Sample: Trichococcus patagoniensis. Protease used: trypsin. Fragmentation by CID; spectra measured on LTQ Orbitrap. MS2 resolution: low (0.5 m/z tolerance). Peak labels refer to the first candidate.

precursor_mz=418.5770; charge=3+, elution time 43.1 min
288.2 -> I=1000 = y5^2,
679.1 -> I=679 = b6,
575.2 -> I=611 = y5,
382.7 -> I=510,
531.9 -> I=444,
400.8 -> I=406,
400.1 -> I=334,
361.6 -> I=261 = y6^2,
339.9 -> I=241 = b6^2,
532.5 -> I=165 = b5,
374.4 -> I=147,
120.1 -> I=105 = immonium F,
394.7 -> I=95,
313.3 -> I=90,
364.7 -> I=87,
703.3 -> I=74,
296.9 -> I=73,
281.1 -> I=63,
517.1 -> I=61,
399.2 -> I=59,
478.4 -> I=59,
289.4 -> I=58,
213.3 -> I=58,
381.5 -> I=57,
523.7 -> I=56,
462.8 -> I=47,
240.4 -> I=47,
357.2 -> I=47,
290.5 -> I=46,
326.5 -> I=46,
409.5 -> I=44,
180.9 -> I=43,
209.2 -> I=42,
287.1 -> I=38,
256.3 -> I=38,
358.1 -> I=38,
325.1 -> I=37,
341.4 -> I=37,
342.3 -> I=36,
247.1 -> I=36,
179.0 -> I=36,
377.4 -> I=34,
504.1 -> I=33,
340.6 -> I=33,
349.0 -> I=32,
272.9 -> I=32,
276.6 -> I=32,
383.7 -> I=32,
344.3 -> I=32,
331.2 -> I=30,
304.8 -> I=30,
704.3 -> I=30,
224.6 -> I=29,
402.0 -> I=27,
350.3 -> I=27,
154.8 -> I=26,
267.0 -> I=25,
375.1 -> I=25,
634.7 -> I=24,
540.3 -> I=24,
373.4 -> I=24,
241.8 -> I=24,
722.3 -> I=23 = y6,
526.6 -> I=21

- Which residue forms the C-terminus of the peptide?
  Arginine, i.e. R.

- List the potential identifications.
  HAPILFPFVGR (prob. 98%)